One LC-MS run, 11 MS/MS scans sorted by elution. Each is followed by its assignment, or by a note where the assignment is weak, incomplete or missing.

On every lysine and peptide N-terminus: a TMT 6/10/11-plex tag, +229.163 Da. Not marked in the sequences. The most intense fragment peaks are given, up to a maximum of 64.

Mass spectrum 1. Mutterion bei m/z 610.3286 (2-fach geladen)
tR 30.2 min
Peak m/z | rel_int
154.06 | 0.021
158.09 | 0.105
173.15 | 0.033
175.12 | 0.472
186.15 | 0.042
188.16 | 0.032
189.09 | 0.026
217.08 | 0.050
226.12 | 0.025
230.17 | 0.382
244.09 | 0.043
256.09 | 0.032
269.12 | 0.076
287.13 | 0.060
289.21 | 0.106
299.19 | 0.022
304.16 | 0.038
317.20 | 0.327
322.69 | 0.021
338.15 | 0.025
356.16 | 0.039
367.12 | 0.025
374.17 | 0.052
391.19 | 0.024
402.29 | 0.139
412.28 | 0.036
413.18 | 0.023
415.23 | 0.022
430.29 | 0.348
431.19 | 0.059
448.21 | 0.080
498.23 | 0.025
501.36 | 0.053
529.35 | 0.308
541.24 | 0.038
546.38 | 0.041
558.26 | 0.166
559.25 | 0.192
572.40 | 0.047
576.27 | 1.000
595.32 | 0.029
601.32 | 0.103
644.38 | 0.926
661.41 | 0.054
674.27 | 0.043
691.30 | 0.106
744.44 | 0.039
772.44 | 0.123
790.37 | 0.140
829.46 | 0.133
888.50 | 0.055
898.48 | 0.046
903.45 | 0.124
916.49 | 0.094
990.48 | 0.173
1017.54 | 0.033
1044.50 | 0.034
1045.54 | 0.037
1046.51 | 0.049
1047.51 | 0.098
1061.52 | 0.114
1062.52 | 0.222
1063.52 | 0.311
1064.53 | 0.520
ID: SLNERSER
Confidence: 25%
Fragment ions: {"158.09": "y1-NH3+", "175.12": "y1+", "230.17": "tag ion", "287.13": "y2-NH3+", "289.21": "a1+", "304.16": "y2+", "317.20": "b1+", "374.17": "y3-NH3+", "391.19": "y3+", "402.29": "a2+", "412.28": "b2-H2O+", "415.23": "b5++", "430.29": "b2+", "601.32": "parent-H2O++", "790.37": "y6+", "829.46": "b5+", "888.50": "a6+", "898.48": "b6-H2O+", "903.45": "y7+", "916.49": "b6+", "1017.54": "a7+", "1045.54": "b7+"}

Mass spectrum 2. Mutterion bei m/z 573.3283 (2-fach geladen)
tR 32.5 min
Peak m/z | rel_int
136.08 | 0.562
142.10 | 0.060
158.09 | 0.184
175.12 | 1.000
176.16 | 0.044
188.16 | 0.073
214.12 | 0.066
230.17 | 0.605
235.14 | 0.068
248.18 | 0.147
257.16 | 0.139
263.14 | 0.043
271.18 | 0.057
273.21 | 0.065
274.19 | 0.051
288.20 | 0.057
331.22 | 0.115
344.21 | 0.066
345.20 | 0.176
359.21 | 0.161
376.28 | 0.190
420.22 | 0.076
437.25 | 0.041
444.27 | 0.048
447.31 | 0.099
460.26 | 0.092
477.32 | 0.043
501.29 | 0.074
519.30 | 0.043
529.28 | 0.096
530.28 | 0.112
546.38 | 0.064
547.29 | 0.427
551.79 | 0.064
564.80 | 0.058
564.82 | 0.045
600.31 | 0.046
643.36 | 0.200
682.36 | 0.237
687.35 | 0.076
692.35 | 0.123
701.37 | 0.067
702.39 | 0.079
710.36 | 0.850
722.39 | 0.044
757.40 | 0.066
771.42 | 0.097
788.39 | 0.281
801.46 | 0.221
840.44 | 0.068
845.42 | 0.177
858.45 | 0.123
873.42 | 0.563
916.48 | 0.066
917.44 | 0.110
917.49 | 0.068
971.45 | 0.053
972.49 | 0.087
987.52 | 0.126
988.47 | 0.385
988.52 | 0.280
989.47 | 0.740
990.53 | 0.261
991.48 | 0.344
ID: DVGAAQSLR
Confidence: 90%
Fragment ions: {"158.09": "y1-NH3+", "175.12": "y1+", "230.17": "tag ion", "271.18": "y2-NH3+", "288.20": "y2+", "345.20": "b1+", "444.27": "b2+", "501.29": "b3+", "643.36": "b5+", "702.39": "y7+", "771.42": "b6+", "801.46": "y8+", "840.44": "b7-H2O+", "858.45": "b7+"}

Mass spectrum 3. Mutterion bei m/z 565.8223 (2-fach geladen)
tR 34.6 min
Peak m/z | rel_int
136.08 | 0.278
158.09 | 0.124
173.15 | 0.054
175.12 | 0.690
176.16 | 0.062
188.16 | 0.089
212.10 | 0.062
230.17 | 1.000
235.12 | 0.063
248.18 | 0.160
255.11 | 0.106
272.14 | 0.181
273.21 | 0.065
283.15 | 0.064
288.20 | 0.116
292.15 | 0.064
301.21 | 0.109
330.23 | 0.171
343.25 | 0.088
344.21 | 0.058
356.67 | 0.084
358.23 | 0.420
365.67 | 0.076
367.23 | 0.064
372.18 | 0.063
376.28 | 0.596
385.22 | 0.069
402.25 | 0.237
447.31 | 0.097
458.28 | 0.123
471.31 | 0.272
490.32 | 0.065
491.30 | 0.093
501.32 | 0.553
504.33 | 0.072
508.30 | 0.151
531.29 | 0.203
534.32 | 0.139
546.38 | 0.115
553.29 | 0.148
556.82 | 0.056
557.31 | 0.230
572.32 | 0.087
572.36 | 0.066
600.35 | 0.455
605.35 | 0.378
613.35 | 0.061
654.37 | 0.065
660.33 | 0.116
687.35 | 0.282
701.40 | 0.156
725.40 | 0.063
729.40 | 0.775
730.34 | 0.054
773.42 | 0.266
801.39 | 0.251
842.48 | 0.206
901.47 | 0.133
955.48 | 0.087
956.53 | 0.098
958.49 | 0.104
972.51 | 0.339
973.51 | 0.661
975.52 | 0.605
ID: QLEELNR
Confidence: 90%
Fragment ions: {"158.09": "y1-NH3+", "175.12": "y1+", "230.17": "tag ion", "272.14": "y2-NH3+", "330.23": "a1+", "358.23": "b1+", "372.18": "internal-LEE", "385.22": "y3-NH3+", "402.25": "y3+", "471.31": "b2+", "531.29": "y4+", "556.82": "parent-H2O++", "557.31": "parent-NH3++", "572.36": "a3+", "600.35": "b3+", "660.33": "y5+", "701.40": "a4+", "729.40": "b4+", "773.42": "y6+", "842.48": "b5+", "956.53": "b6+"}

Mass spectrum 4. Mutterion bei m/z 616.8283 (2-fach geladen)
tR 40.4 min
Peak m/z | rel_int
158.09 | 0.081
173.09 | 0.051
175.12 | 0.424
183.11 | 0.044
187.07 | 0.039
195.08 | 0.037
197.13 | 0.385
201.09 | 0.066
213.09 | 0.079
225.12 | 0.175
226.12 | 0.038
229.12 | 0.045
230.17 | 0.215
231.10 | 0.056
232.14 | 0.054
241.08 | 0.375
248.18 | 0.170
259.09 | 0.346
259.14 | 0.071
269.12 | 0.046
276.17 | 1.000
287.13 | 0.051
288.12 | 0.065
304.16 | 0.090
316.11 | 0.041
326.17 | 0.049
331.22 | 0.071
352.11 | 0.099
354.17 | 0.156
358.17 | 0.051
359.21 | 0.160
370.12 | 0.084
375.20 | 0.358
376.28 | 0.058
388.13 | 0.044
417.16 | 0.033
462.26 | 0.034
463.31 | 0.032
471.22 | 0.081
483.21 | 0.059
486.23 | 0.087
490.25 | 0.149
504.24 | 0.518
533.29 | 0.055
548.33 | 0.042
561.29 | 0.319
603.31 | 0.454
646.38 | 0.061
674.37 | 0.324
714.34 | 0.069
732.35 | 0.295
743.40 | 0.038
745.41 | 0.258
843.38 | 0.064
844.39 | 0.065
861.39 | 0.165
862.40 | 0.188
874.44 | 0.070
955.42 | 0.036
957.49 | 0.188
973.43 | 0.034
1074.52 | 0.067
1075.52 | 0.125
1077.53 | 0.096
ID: EMALAPDTR
Confidence: 90%
Fragment ions: {"158.09": "y1-NH3+", "175.12": "y1+", "230.17": "tag ion", "259.14": "y2-NH3+", "276.17": "y2+", "331.22": "a1+", "359.21": "b1+", "462.26": "a2+", "471.22": "y4-NH3+", "490.25": "b2+", "533.29": "a3+", "561.29": "b3+", "646.38": "a4+", "674.37": "b4+", "743.40": "y7+", "745.41": "b5+", "874.44": "y8+", "957.49": "b7+"}

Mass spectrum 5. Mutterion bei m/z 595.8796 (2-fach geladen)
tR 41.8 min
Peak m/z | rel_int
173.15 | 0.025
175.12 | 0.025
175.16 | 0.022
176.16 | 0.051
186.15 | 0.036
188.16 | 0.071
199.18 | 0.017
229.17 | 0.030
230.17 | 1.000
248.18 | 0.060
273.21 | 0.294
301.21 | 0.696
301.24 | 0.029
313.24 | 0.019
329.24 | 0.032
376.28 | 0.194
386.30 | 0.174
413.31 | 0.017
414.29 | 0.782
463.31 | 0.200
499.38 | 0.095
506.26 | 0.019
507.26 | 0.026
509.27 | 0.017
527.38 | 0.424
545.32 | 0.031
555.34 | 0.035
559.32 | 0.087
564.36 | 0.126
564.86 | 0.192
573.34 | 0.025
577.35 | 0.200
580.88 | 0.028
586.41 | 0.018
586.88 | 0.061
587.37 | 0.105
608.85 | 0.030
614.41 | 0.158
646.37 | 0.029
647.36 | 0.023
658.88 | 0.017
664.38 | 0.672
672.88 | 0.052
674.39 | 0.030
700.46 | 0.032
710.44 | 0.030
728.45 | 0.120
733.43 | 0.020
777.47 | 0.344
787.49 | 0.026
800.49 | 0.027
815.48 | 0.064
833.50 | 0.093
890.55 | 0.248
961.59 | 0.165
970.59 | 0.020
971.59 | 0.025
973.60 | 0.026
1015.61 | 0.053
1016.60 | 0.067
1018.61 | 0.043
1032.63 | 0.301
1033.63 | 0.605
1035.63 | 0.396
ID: ALISNSK
Confidence: 95%
Fragment ions: {"230.17": "tag ion", "273.21": "a1+", "301.21": "b1+", "376.28": "y1+", "386.30": "a2+", "414.29": "b2+", "463.31": "y2+", "499.38": "a3+", "527.38": "b3+", "577.35": "y3+", "586.41": "a4+", "586.88": "parent-H2O++", "587.37": "parent-NH3++", "614.41": "b4+", "646.37": "y4-H2O+", "647.36": "y4-NH3+", "664.38": "y4+", "700.46": "a5+", "710.44": "b5-H2O+", "728.45": "b5+", "777.47": "y5+", "787.49": "a6+", "815.48": "b6+", "890.55": "y6+"}

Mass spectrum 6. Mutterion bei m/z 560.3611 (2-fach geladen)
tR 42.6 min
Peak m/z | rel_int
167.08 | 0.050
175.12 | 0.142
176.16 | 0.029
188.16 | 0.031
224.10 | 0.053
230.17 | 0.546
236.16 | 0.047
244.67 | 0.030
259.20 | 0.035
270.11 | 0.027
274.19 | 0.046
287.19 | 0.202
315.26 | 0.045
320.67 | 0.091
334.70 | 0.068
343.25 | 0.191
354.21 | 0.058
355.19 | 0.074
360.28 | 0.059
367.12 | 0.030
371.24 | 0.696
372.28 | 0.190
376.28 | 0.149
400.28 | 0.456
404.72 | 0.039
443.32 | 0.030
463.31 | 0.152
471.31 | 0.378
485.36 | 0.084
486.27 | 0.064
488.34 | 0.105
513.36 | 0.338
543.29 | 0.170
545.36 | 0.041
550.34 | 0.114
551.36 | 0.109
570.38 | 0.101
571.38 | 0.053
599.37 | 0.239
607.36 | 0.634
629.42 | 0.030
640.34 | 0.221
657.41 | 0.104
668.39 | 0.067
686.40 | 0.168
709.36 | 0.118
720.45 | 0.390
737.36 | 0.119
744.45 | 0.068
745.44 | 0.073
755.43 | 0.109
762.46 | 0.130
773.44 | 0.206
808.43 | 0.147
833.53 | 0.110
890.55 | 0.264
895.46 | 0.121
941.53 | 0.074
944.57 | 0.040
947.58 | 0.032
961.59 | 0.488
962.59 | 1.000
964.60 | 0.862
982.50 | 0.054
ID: GLIGSSK
Confidence: 90%
Fragment ions: {"230.17": "tag ion", "259.20": "a1+", "287.19": "b1+", "372.28": "a2+", "376.28": "y1+", "400.28": "b2+", "463.31": "y2+", "485.36": "a3+", "513.36": "b3+", "550.34": "y3+", "551.36": "parent-H2O++", "570.38": "b4+", "607.36": "y4+", "629.42": "a5+", "657.41": "b5+", "720.45": "y5+", "744.45": "b6+", "833.53": "y6+"}

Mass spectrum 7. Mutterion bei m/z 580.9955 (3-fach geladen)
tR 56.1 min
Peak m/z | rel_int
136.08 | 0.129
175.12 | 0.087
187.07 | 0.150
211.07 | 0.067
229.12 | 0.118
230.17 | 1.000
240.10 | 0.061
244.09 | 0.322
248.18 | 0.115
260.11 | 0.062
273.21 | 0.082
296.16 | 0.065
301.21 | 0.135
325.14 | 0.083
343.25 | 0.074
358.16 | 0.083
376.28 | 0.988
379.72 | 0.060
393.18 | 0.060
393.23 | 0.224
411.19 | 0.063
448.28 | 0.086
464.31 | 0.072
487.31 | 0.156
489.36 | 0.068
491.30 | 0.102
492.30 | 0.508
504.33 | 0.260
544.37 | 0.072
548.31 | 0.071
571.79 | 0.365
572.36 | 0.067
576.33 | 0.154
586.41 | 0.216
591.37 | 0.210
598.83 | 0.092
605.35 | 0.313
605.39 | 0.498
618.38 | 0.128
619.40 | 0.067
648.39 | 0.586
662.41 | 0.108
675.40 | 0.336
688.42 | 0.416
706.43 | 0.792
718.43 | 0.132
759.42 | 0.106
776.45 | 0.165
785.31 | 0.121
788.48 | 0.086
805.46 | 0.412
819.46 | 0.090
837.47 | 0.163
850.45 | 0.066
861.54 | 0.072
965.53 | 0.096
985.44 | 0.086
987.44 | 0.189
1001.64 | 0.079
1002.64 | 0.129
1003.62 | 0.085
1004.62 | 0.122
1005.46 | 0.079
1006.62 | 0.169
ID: YVITMQQGSQK
Confidence: 99%
Fragment ions: {"136.08": "imm(Y)", "230.17": "tag ion", "260.11": "internal-MQ", "376.28": "y1+", "379.72": "y5-H2O++", "393.23": "b1+", "464.31": "a2+", "487.31": "y2-NH3+", "492.30": "b2+", "504.33": "y2+", "591.37": "y3+", "605.39": "b3+", "648.39": "y4+", "688.42": "b4-H2O+", "706.43": "b4+", "759.42": "y5-NH3+", "776.45": "y5+", "819.46": "b5-H2O+", "837.47": "b5+", "965.53": "b6+"}

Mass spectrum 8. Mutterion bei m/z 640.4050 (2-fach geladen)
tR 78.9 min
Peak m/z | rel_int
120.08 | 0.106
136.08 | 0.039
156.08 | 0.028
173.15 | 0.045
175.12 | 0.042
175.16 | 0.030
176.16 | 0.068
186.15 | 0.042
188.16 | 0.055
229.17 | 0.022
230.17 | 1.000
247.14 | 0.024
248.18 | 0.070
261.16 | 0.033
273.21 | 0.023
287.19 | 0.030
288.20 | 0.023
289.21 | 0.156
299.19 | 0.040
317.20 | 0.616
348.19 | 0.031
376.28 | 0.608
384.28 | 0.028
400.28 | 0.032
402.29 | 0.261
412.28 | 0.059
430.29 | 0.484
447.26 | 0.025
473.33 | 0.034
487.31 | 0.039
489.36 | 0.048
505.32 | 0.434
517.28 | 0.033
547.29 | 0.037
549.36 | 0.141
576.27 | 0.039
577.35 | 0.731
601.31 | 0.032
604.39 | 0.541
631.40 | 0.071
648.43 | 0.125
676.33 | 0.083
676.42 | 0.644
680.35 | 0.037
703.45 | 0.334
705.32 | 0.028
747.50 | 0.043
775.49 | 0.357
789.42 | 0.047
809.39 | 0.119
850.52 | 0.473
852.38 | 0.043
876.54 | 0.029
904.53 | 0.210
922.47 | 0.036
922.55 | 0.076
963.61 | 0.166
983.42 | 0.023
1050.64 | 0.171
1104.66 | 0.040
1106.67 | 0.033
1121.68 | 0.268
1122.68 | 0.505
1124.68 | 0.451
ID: SIFVVEK
Confidence: 95%
Fragment ions: {"120.08": "imm(F)", "230.17": "tag ion", "247.14": "internal-FV", "261.16": "internal-IF", "289.21": "a1+", "317.20": "b1+", "376.28": "y1+", "402.29": "a2+", "412.28": "b2-H2O+", "430.29": "b2+", "487.31": "y2-H2O+", "505.32": "y2+", "549.36": "a3+", "577.35": "b3+", "604.39": "y3+", "631.40": "parent-H2O++", "648.43": "a4+", "676.42": "b4+", "703.45": "y4+", "747.50": "a5+", "775.49": "b5+", "850.52": "y5+", "876.54": "a6+", "904.53": "b6+", "963.61": "y6+"}

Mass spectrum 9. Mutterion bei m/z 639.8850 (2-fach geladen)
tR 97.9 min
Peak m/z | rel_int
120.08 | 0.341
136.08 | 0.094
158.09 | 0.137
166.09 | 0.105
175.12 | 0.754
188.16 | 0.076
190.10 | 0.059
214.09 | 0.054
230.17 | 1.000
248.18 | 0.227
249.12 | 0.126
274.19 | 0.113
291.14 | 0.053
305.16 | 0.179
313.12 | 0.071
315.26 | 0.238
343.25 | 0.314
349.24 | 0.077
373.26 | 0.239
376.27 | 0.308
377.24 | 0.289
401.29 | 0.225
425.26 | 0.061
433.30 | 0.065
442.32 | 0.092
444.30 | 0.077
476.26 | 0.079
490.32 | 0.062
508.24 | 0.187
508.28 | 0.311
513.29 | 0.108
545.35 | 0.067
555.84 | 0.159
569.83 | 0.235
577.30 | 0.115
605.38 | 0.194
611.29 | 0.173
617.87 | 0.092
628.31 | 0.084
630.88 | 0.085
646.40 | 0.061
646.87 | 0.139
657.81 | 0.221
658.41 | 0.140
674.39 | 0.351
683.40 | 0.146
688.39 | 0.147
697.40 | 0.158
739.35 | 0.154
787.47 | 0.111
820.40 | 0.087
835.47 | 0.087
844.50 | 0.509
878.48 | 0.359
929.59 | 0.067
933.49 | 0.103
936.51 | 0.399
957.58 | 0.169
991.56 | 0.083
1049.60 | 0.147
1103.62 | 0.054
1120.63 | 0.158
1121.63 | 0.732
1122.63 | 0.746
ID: IVSSFDLIR
Confidence: 60%
Fragment ions: {"120.08": "imm(F)", "158.09": "y1-NH3+", "175.12": "y1+", "230.17": "tag ion", "315.26": "a1+", "343.25": "b1+", "401.29": "y3+", "442.32": "b2+", "630.88": "parent-H2O++", "878.48": "b6+", "936.51": "y8+", "991.56": "b7+"}

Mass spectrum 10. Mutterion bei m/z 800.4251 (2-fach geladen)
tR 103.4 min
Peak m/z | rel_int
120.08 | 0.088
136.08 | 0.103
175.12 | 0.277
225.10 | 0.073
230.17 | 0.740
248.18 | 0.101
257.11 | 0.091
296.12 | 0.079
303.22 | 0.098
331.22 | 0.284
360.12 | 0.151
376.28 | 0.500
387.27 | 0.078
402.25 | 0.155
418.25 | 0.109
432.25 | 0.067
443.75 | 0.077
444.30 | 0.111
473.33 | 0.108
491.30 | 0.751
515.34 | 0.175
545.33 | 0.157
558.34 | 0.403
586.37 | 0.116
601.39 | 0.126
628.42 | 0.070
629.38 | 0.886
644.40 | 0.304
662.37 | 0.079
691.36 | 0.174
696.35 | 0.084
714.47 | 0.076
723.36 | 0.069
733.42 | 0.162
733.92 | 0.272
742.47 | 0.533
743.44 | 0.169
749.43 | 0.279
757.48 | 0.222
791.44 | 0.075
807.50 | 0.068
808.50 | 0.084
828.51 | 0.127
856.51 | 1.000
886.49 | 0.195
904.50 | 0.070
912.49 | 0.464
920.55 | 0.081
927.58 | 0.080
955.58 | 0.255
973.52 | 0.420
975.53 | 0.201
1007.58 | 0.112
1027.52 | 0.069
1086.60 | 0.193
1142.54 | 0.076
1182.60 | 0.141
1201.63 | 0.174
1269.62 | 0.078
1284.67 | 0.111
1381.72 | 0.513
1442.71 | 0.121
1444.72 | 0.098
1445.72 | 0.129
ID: TSPFLETFAMAR
Confidence: 75%
Fragment ions: {"120.08": "imm(F)", "175.12": "y1+", "230.17": "tag ion", "303.22": "a1+", "331.22": "b1+", "418.25": "b2+", "662.37": "b4+", "696.35": "y6+", "886.49": "b6-H2O+", "904.50": "b6+", "1182.60": "y10+", "1269.62": "y11+"}
Probable co-eluting peptide: TLNALNVPM[Oxidation]DISHYNALLR, charge 3, m/z 800.77; its peaks: b2+ 444.30, b3+ 558.34, y5+ 586.37, b4+ 629.38, b5+ 742.47, y6+ 749.43, b6+ 856.51, b7+ 955.58, y8+ 973.52, y9+ 1086.60, y10+ 1201.63, y12+ 1445.72

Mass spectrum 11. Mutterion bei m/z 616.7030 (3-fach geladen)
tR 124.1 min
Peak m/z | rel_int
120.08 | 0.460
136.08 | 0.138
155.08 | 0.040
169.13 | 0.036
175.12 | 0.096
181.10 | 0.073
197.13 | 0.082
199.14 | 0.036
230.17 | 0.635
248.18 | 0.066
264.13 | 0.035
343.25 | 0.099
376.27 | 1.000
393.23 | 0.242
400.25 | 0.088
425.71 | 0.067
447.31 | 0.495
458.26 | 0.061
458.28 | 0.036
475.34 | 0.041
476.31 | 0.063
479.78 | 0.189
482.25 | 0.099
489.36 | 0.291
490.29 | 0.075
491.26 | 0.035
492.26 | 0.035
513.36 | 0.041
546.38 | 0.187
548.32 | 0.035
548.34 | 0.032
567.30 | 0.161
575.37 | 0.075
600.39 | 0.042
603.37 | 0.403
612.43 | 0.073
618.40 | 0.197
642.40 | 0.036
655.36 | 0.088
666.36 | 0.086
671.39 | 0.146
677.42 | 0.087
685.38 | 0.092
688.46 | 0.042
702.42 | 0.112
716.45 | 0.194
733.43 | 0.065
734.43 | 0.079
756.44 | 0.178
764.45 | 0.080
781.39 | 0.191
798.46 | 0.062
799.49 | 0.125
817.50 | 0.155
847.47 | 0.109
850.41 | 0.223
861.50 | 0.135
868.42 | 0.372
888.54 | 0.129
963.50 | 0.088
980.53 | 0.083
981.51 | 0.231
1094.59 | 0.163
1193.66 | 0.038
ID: YPLLTALNDELK
Confidence: 99%
Fragment ions: {"136.08": "imm(Y)", "230.17": "tag ion", "376.27": "y1+", "393.23": "b1+", "489.36": "y2+", "490.29": "b2+", "575.37": "a3+", "600.39": "y3-H2O+", "603.37": "b3+", "618.40": "y3+", "671.39": "y10-NH3++", "688.46": "a4+", "716.45": "b4+", "733.43": "y4+", "799.49": "b5-H2O+", "817.50": "b5+", "847.47": "y5+", "888.54": "b6+"}

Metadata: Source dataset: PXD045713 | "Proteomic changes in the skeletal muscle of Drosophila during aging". Sample from Drosophila melanogaster. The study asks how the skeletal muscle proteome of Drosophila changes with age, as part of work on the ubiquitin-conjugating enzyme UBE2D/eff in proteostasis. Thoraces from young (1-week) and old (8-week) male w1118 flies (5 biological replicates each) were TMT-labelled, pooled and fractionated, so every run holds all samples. Sample details: run type: fraction series; strain: w1118; material: thorax (skeletal muscle), male; mixed conditions: age 1 week and 8 weeks; fraction: 7. For digestion, trypsin was used. Instrument = Orbitrap Fusion; fragmentation = HCD.